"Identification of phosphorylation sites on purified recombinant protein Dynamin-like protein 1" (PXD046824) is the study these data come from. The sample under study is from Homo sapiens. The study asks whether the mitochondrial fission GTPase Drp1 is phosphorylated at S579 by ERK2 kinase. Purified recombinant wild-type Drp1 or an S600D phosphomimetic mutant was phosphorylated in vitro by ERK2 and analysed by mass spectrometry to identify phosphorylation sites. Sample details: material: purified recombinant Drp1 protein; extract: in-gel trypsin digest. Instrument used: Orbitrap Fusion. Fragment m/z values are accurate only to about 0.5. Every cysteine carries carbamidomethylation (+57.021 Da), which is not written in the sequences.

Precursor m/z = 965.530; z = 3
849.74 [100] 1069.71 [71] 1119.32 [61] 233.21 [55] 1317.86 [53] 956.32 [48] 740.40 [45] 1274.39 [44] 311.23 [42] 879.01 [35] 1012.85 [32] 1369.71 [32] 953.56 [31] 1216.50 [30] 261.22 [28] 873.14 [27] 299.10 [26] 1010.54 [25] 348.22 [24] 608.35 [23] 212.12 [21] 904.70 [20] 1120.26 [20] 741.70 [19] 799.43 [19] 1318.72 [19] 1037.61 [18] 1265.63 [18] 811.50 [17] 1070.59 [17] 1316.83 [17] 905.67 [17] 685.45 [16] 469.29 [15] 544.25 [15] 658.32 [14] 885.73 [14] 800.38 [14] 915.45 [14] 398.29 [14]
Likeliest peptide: IFSPNVVNLTLVDLPGM(+15.99)TKVPVGDQPK, probability 0.99
Molecular formula: C131H216N32O39S
Calculated mass: 2893.5623 Da
Explained intensity: 55%
Backbone bonds with an ion: 12 of 26
Species: Homo sapiens
Residues the ladder does not order: I1-F2, P4-V6, T10-V12, P15-G16, M17-V20, P21-V22, G23-K27
Annotation: 544.25 y5, 740.40 y7, 608.35 y11(2+), 1369.71 y13, 685.45 y13(2+), 741.70 y14(2+), 799.43 y15(2+), 956.32 y18(2+), 1012.85 y19(2+), 1069.71 y20(2+), 1119.32 y21(2+), 1274.39 y24(2+), 1317.86 y25(2+), 879.01 y25(3+), 261.22 b2, 348.22 b3, 658.32 b6, 469.29 y4-H2O, 233.21 a2